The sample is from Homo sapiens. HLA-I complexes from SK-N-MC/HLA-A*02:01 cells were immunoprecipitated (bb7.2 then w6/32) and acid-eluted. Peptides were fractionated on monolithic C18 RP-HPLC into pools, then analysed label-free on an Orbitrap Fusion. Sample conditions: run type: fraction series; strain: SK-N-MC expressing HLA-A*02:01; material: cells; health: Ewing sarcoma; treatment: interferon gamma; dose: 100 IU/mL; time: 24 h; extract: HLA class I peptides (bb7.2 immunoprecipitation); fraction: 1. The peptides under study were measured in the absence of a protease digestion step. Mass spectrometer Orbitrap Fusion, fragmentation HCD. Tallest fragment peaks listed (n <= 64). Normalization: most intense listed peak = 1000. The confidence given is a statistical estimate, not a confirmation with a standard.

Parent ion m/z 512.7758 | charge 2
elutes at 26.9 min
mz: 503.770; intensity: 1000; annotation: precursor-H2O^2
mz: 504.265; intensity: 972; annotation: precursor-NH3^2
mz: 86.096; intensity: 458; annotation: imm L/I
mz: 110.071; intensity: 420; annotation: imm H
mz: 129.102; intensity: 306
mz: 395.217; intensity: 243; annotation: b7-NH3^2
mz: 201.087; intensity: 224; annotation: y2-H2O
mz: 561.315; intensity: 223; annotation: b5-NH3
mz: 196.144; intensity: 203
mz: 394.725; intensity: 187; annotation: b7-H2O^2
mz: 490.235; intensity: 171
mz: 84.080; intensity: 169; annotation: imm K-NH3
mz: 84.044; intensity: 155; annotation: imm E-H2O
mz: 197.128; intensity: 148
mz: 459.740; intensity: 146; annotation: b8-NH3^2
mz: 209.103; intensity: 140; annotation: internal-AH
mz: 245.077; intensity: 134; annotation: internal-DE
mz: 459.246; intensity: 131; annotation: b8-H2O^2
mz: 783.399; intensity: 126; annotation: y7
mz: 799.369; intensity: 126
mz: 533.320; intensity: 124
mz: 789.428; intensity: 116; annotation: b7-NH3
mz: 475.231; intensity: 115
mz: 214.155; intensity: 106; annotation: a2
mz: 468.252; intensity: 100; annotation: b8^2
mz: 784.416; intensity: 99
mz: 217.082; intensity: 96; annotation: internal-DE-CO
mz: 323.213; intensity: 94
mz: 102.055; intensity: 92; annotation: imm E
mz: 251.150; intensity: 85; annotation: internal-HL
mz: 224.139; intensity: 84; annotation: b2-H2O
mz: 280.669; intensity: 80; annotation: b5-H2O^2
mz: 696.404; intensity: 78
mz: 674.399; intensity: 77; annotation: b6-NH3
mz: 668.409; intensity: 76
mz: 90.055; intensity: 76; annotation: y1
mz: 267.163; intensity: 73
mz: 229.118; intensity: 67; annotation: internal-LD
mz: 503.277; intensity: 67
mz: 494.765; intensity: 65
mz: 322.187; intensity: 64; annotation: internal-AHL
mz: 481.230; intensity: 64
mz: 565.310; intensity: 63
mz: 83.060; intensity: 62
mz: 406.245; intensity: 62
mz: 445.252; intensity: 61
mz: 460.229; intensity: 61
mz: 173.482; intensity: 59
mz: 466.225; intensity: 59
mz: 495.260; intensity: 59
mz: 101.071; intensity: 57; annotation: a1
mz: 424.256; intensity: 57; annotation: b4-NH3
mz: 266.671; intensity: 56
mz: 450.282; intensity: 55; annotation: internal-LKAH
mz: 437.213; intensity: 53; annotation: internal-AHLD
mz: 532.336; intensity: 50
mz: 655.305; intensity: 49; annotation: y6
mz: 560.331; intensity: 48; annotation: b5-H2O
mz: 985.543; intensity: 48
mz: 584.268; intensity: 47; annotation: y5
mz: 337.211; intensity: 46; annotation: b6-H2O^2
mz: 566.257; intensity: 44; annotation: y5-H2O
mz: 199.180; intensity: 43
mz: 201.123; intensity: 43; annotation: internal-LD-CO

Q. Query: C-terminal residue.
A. Alanine (A)

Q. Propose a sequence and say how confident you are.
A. QLKAHLDEA
ID confidence: confident

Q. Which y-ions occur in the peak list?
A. y1, y5, y6 and y7.

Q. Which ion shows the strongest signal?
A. That peak, m/z 503.770, is precursor-H2O^2: the whole peptide after loss of water.